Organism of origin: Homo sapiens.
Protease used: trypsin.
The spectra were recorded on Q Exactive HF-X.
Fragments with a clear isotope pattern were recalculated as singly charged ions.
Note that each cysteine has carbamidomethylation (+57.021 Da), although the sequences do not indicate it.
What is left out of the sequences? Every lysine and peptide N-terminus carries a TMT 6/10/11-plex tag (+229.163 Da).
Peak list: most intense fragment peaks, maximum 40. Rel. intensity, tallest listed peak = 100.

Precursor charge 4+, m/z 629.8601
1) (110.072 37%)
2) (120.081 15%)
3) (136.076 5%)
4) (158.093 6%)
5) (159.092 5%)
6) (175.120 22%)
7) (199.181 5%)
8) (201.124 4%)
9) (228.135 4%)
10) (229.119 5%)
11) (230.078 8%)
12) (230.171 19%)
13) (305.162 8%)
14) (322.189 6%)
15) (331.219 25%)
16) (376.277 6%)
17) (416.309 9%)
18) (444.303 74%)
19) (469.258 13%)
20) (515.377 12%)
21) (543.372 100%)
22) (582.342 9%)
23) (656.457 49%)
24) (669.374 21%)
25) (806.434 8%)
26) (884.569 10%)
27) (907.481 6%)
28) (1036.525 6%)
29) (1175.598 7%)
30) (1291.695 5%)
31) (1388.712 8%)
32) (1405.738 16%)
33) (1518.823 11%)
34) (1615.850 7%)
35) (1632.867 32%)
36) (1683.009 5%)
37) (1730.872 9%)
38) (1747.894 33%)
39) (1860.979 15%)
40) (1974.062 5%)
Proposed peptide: TLVLLDNLNVRETHSLFFR, probability 99%
Modified residues: only the fixed ones | Chemical formula: C112[13C]4H187N30[15N]O31 | Calculated mass: 2515.4114 Da | Share of listed intensity explained: 96% | Residues whose order the peaks leave open: V10-R11
Marked peaks: 175.120 is y(1); 322.189 is y(2); 469.258 is y(3); 582.342 is y(4); 669.374 is y(5); 806.434 is y(6); 907.481 is y(7); 1036.525 is y(8); 1291.695 is y(10); 1405.738 is y(11); 1518.823 is y(12); 1632.867 is y(13); 1747.894 is y(14); 1860.979 is y(15); 1974.062 is y(16); 331.219 is b(1); 444.303 is b(2); 543.372 is b(3); 656.457 is b(4); 884.569 is b(6); 158.093 is y(1)-NH3; 305.162 is y(2)-NH3; 1175.598 is y(9)-NH3; 1388.712 is y(11)-NH3; 1615.850 is y(13)-NH3; 1730.872 is y(14)-NH3; 416.309 is a(2); 515.377 is a(3); 201.124 is internal-SL; 228.135 is internal-NL; 229.119 is internal-LD; 230.078 is internal-DN; 110.072 is Imm-H; 120.081 is Imm-F; 230.171 is intact tag